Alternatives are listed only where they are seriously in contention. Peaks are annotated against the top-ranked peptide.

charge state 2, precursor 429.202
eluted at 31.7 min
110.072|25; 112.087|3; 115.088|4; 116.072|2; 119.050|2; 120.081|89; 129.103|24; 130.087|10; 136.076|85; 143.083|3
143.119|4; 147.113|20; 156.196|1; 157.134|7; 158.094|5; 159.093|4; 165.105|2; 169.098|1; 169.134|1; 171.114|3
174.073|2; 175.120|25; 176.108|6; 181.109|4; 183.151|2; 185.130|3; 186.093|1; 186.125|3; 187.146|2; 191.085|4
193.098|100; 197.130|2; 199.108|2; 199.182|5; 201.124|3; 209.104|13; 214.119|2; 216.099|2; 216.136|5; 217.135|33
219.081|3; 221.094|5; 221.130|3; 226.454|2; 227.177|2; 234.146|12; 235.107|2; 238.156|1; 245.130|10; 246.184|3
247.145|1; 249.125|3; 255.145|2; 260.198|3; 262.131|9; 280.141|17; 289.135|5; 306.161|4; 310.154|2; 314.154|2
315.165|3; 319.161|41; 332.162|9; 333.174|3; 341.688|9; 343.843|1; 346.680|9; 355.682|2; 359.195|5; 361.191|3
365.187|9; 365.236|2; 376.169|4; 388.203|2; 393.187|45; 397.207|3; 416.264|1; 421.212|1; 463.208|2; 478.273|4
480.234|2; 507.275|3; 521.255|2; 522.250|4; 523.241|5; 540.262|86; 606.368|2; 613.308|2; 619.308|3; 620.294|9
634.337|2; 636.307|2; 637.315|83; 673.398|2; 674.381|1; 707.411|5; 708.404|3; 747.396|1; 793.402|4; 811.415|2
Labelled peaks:
ion	m/z
y1 +R	175.12
y2 +M	306.16
y4 +FS	540.26
y5 +P	637.32
y5 2+	319.16
b2 +GY	221.09
y1-NH3	158.09
y2-NH3	289.14
y3-NH3	376.17
y4-H2O	522.25
y5-H2O	619.31
y5-NH3	620.29
y5-H2O 2+	310.15
a2	193.10
int SM-CO	191.09
int PF-CO	217.14
int SM	219.08
int FS	235.11
int PF	245.13
int PFS	332.16
immonium R-NH3	112.09
immonium F	120.08
immonium Y	136.08
Rank 1: GYPFSMR (confidence 0.90)
Modified residues: none | Molecular formula: C39H56N10O10S | Calculated mass: 856.3902 Da | Share of listed intensity explained: 62% | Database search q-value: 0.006 | Order not shown by the fragments: G1-Y2, F4-S5

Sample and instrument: The peptides result from digestion with trypsin. For these spectra the fragmentation method was HCD.